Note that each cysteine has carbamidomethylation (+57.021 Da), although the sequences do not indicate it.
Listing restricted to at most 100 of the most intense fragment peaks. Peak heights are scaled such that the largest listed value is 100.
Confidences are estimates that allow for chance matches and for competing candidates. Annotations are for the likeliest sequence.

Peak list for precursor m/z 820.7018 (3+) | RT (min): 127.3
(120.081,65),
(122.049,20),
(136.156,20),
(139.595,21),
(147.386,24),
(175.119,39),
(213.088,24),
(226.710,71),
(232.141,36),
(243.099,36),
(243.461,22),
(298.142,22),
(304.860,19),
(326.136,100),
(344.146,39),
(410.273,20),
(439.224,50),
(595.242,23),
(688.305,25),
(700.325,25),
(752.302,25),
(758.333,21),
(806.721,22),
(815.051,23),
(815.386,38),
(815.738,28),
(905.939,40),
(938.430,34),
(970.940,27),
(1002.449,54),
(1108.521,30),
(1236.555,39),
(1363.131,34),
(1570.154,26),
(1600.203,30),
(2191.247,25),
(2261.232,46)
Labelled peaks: 175.119 y1, 232.141 y2, 752.302 y7, 1108.521 y10, 1236.555 y11, 700.325 y12 2+, 1002.449 y17 2+, 243.099 b2, 344.146 b3, 688.305 y7-CH4SO, 326.136 b3-H2O, 439.224 b4-H2O, 120.081 imm. F
Sequence: [Acetyl]-AETLEFNDVYQEVKGSM[Oxidation]NDGR
ID confidence: good, 90%
Monoisotopic mass: 2459.0911 Da; Error: -3.1 ppm; Share of listed intensity explained: 45%; Backbone bonds with an ion: 9 of 20; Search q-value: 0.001; Organism: Homo sapiens; Order taken from the database: A1-E2, E5-V9, E12-K14, G15-D19

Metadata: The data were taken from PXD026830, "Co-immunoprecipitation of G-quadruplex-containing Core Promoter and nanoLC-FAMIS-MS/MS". The sample comes from Homo sapiens. The study asks how G-quadruplex structures in core promoter DNA influence transcription by identifying nuclear proteins that bind a biotin-labeled G4-forming core promoter DNA. Pull-downs with HEK293T nuclear extract were done with or without the G4-stabilizing ligand TMPyP4 (20 µM). Experimental condition: strain: HEK293T; material: nuclear extract; extract: pull-down with biotinylated G4-containing core promoter DNA; treatment: TMPyP4; dose: 20 µM. Protease for the digest: trypsin. Mass spectrometer: Orbitrap Exploris 480. Fragmentation method: HCD.